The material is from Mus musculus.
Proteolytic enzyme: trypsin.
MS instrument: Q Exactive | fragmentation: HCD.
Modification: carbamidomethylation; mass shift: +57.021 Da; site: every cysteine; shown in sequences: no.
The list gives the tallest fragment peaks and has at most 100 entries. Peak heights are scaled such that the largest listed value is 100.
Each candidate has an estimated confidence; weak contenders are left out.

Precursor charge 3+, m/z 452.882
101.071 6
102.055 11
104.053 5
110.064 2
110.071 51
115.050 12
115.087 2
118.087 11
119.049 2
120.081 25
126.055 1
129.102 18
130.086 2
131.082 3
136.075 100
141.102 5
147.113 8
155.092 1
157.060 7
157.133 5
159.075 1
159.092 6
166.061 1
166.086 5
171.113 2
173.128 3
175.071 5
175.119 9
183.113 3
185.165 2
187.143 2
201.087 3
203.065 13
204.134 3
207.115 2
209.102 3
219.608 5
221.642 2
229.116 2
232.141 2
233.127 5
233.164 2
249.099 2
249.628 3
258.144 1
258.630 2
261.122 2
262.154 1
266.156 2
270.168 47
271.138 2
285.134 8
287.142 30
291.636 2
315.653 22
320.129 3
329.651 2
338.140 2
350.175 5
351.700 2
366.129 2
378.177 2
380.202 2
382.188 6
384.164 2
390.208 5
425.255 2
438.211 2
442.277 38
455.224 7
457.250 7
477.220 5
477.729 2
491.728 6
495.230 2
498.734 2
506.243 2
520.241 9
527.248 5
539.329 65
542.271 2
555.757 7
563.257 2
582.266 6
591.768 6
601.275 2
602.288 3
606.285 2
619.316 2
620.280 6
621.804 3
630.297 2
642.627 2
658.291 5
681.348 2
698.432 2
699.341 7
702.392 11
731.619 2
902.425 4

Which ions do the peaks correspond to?
- 136.075: immonium Y
- 110.071: immonium H
- 120.081: immonium F
- 102.055: immonium E
- 118.087: y1
- 520.241: b7^2
- 555.757: b8^2
- 455.224: y4
- 699.341: y6
- 582.266: PFHAE internal
- 382.188: PFH internal
- 620.280: b9^2
- 350.175: y6^2
- 658.291: b4
- 477.220: b3-18
- 902.425: b6
- 602.288: y5
- 229.116: y2-18
- 380.202: b2
- 681.348: y6-18
- 495.230: b3
- 601.275: y9-18^2
- 630.297: a4
- 329.651: b4^2
- 378.177: b5^2

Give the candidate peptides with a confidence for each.
1) HK(gg)DYPFHAEV (confident)

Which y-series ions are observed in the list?
y1, y4, y5 and y6.